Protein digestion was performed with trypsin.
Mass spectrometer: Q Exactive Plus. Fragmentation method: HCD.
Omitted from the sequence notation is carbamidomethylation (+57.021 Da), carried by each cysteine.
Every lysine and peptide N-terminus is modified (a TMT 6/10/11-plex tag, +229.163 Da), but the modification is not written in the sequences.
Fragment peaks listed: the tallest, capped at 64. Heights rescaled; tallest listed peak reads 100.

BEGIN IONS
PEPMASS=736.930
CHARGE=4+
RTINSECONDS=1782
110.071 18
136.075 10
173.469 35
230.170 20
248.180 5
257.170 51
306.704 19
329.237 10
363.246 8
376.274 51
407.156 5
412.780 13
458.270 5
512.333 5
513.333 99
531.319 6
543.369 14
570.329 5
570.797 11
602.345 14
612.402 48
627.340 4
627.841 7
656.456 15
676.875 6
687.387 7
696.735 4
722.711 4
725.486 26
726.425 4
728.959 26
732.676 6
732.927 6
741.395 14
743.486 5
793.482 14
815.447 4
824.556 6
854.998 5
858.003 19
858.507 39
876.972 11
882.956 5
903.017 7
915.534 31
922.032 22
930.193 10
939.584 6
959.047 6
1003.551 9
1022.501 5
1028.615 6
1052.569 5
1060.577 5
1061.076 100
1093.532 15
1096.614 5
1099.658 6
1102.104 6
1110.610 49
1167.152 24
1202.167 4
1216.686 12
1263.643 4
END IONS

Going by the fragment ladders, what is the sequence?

Precursor m/z 736.930 at 4+ works out to 2943.691 Da neutral mass.

y series, C-terminal end first, starting from the mass of water plus a proton (19.018):
y1 376.274: +357.256 = K(+229.16)
y2 513.333: +137.059 = H
y3 612.402: +99.069 = V
y4 725.486: +113.084 = L/I
y5 824.556: +99.070 = V
y6 939.584: +115.028 = D
From the end of the y ladder to the whole peptide (MH+): 2005.11 = a gap, left open

The b series is read from the N-terminus and starts from a proton (1.007):
b1 329.237: +328.230 = V with the terminal +229.16
b3 543.369: +214.132 = a gap that could be L/I + T
b4 656.456: +113.087 = L/I
b5 743.486: +87.030 = S
b6 858.507: +115.021 = D
b7 915.534: +57.027 = G
b8 1028.615: +113.081 = L/I
b9 1099.658: +71.043 = A

The complement of y 939.584 lies 906.46 from b 1099.658: a gap, left open

So far the sequence reads V[gap 214.132]LSDGLA[gap 906.46]DVLVHK, with masses in place of the unread parts. I and L are not distinguished.

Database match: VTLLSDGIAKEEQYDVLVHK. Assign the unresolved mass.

Gap 214.132 -> TL (214.132)
Gap 906.46 -> K(tmt)EEQY (906.465)
The peptide's calculated mass is 2943.689 Da.

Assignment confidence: 0.99
Identified fragments: 110.071 Imm-H, 136.075 Imm-Y, 230.170 tag ion, 257.170 y2²⁺, 306.704 y3²⁺, 329.237 b1, 363.246 y4²⁺, 376.274 y1, 407.156 internal QYD, 412.780 y5²⁺, 513.333 y2, 543.369 b3, 612.402 y3, 656.456 b4, 687.387 internal AKEE, 725.486 y4, 728.959 b10²⁺, 732.676 precursor-NH3⁴⁺, 732.927 precursor-NH3⁴⁺ iso1, 743.486 b5, 793.482 b11²⁺, 824.556 y5, 858.003 b12²⁺, 858.507 b6, 915.534 b7, 922.032 b13²⁺, 939.584 y6, 959.047 y12²⁺, 1028.615 b8, 1052.569 b15-NH3²⁺, 1061.076 b15²⁺, 1099.658 b9, 1102.104 b16-NH3²⁺, 1110.610 b16²⁺, 1167.152 b17²⁺, 1216.686 b18²⁺